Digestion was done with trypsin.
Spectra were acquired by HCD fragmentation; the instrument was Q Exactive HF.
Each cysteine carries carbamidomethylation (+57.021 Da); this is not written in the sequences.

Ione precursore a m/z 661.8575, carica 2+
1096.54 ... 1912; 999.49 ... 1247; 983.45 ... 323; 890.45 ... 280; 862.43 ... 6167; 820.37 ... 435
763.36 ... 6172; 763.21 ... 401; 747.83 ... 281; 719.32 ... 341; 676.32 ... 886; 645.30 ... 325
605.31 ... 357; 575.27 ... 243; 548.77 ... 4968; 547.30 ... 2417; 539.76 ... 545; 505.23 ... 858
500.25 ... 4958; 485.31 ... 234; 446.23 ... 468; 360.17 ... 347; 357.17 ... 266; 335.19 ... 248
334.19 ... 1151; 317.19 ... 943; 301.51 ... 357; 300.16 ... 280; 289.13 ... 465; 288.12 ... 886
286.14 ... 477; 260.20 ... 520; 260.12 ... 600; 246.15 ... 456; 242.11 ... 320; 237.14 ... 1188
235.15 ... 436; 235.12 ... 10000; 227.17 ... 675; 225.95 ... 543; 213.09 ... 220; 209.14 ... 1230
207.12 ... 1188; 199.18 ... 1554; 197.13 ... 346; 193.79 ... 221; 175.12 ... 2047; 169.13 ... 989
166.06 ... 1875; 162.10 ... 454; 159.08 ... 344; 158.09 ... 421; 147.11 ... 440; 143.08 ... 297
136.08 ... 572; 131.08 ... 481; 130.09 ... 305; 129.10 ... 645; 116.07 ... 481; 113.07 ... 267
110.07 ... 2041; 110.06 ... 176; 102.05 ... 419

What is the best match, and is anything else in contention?
ILPHVSTEEAAR
Chance of being right: 99%

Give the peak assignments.
Imm-E 102.05 | Imm-H 110.07 | int. AA 143.08 | y1-NH3 158.09 | y1 175.12 | a2 199.18 | int. PH-CO 207.12 | int. HV-CO 209.14 | b2 227.17 | int. PH 235.12 | int. HV 237.14 | y2 246.15 | y3-NH3 300.16 | y3 317.19 | int. PHV 334.19 | y4 446.23 | y9^2 500.25 | y10-H2O^2 539.76 | y10^2 548.77 | y5 575.27 | y11^2 605.31 | y6 676.32 | y7 763.36 | y8 862.43 | y9 999.49 | y10 1096.54

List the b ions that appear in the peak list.
b2.

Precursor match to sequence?
The error is +1.1 ppm relative to the theoretical m/z of 661.8568.

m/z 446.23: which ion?
The peak at m/z 446.23 is y4: the last 4 residues (EAAR), charge 1+.